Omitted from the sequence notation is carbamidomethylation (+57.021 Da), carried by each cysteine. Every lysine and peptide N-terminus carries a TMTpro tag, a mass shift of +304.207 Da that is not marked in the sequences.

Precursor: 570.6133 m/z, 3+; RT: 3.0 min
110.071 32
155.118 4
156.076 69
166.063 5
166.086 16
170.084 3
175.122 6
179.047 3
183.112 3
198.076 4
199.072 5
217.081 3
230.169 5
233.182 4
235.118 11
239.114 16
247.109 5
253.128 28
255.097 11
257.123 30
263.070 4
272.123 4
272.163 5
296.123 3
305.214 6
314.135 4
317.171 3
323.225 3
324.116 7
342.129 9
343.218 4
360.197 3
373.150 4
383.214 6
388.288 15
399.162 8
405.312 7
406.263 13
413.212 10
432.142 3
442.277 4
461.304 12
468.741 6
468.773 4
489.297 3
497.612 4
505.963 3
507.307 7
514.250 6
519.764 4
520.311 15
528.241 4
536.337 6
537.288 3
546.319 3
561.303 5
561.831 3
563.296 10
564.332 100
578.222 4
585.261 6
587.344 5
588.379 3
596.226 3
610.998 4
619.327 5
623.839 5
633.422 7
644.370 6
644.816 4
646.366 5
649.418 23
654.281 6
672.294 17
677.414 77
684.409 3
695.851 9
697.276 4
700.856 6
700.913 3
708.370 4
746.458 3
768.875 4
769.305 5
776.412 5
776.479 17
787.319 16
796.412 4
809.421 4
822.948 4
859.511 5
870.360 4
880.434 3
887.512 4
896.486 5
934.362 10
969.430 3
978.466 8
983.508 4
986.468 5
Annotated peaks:
* 156.076 = y1 +H
* 257.123 = y2 +T
* 413.212 = y4 +GV
* 528.241 = y5 +D
* 585.261 = y6 +G
* 672.294 = y7 +S
* 787.319 = y8 +D
* 934.362 = y9 +M[Oxidation]
* 406.263 = b1 +T
* 507.307 = b2 +T
* 564.332 = b3 +G
* 677.414 = b4 +I
* 776.479 = b5 +V
* 239.114 = y2-H2O
* 654.281 = y7-H2O
* 769.305 = y8-H2O
* 870.360 = y9-CH4SO
* 969.430 = y10-CH4SO
* 489.297 = b2-H2O
* 546.319 = b3-H2O
* 536.337 = a3
* 649.418 = a4
* 247.109 = internal VM[Oxidation]
* 263.070 = internal M[Oxidation]D
* 272.123 = internal DGV
* 360.197 = internal IVM[Oxidation]
* 110.071 = immonium H
* 305.214 = whole tag
Suggested sequence: TTGIVM[Oxidation]DSGDGVTH (confidence 99%)
PTMs: oxidation on M6
Formula: C64[13C]7H117N17[15N]2O27S
Monoisotopic mass: 1708.8263 Da
Bond coverage: 12 of 13
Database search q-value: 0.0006
Specificity: one end was not made by the enzyme
Order taken from the database: G11-V12

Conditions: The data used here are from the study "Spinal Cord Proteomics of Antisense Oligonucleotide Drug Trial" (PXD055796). Organism(s): Homo sapiens. For digestion, trypsin was used. Setup: Orbitrap Astral, HCD.